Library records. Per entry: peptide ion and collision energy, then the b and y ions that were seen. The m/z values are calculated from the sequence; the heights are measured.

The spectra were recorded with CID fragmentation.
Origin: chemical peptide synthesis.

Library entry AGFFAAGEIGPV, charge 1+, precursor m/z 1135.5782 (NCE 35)
385.245 1 [y4];
494.240 5 [b5];
514.287 1 [y5];
565.277 9 [b6];
571.309 4 [y6];
622.298 3 [b7];
642.346 6 [y7];
713.383 5 [y8];
751.341 39 [b8];
860.451 5 [y9];
864.425 100 [b9];
921.446 68 [b10];
1007.520 1 [y10];
1018.499 12 [b11]

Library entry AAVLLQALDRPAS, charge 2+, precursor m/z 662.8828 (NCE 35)
242.150 2 [b3];
274.140 31 [y3];
355.234 5 [b4];
430.241 20 [y4];
468.318 9 [b5];
526.317 15 [b10^2];
542.311 1 [y10^2];
545.268 27 [y5];
574.843 7 [b11^2];
591.846 3 [y11^2];
596.377 10 [b6];
610.362 22 [b12^2];
658.352 2 [y6];
667.414 2 [b7];
729.389 14 [y7];
780.498 20 [b8];
857.448 13 [y8];
895.525 17 [b9];
970.532 6 [y9];
1051.626 100 [b10];
1083.616 2 [y10]

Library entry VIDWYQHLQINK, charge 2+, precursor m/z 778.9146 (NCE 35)
261.156 15 [y2];
328.187 8 [b3];
374.240 25 [y3];
471.727 2 [b7^2];
502.298 12 [y4];
514.266 12 [b4];
522.285 3 [y8^2];
528.269 1 [b8^2];
592.298 6 [b9^2];
615.382 100 [y5];
648.840 8 [b10^2];
672.838 59 [y10^2];
677.329 5 [b5];
705.862 5 [b11^2];
729.380 19 [y11^2];
752.441 44 [y6];
805.388 8 [b6];
880.500 35 [y7];
942.447 22 [b7];
1043.563 39 [y8];
1055.531 35 [b8];
1183.589 34 [b9];
1229.643 10 [y9];
1296.674 37 [b10];
1344.670 21 [y10];
1410.716 14 [b11]

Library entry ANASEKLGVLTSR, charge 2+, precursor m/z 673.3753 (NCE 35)
257.124 5 [b3];
262.151 3 [y2];
344.156 1 [b4];
363.199 10 [y3];
386.203 1 [b8^2];
437.279 7 [y8^2];
473.199 7 [b5];
476.283 31 [y4];
492.280 1 [b10^2];
501.801 26 [y9^2];
542.803 1 [b11^2];
545.317 14 [y10^2];
575.351 12 [y5];
580.835 23 [y11^2];
586.320 2 [b12^2];
601.294 6 [b6];
632.373 100 [y6];
637.857 16 [y12^2];
714.378 26 [b7];
745.457 77 [y7];
771.400 5 [b8];
870.468 12 [b9];
873.552 42 [y8];
983.552 6 [b10];
1002.594 17 [y9];
1084.600 3 [b11];
1089.626 15 [y10];
1160.663 5 [y11];
1171.632 3 [b12]

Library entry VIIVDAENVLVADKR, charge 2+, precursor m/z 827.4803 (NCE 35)
303.214 62 [y2];
326.244 17 [b3];
418.241 9 [y3];
425.312 6 [b4];
489.278 31 [y4];
522.296 3 [y9^2];
540.339 8 [b5];
557.814 14 [y10^2];
588.346 36 [y5];
611.376 5 [b6];
615.328 8 [y11^2];
664.862 41 [y12^2];
701.430 50 [y6];
721.404 100 [y13^2];
740.419 9 [b7];
777.946 14 [y14^2];
800.499 19 [y7];
854.462 14 [b8];
914.542 38 [y8];
953.530 38 [b9];
1043.584 36 [y9];
1066.614 20 [b10];
1114.621 48 [y10];
1165.683 18 [b11];
1229.648 62 [y11];
1236.720 7 [b12];
1328.717 32 [y12];
1351.747 6 [b13];
1441.801 13 [y13];
1479.842 2 [b14]

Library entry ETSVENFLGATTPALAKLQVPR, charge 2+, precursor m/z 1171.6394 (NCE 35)
371.240 4 [y3];
499.299 5 [y4];
597.372 2 [y11^2];
612.383 11 [y5];
660.284 1 [b6];
683.414 5 [y13^2];
711.925 5 [y14^2];
740.478 15 [y6];
768.467 2 [y15^2];
807.352 1 [b7];
811.515 10 [y7];
842.001 2 [y16^2];
865.952 1 [b17^2];
899.023 9 [y17^2];
920.436 7 [b8];
922.494 6 [b18^2];
924.599 12 [y8];
963.544 11 [y18^2];
977.457 5 [b9];
986.523 5 [b19^2];
995.636 5 [y9];
1013.078 7 [y19^2];
1036.057 27 [b20^2];
1048.495 33 [b10];
1056.594 12 [y20^2];
1084.583 17 [b21^2];
1092.689 65 [y10];
1107.118 44 [y21^2];
1149.542 100 [b11];
1193.736 29 [y11];
1250.590 4 [b12];
1294.784 46 [y12];
1347.643 4 [b13];
1365.821 15 [y13];
1422.843 56 [y14];
1531.764 4 [b15];
1535.927 27 [y15];
1682.995 7 [y16];
1730.896 4 [b17];
1797.038 6 [y17];
1843.980 5 [b18];
1926.081 1 [y18];
1972.039 4 [b19]

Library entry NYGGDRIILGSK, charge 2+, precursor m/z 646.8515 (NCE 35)
234.145 12 [y2];
278.114 16 [b2];
291.166 42 [y3];
335.135 3 [b3];
393.763 5 [y7^2];
404.250 56 [y4];
445.230 3 [b8^2];
479.788 3 [y9^2];
501.772 3 [b9^2];
507.183 19 [b5];
508.298 38 [y10^2];
517.334 15 [y5];
530.283 2 [b10^2];
573.799 7 [b11^2];
589.830 38 [y11^2];
630.419 12 [y6];
663.284 8 [b6];
776.369 15 [b7];
786.520 48 [y7];
889.453 76 [b8];
901.547 5 [y8];
958.568 13 [y9];
1002.537 100 [b9];
1015.589 66 [y10];
1059.558 33 [b10];
1146.590 42 [b11]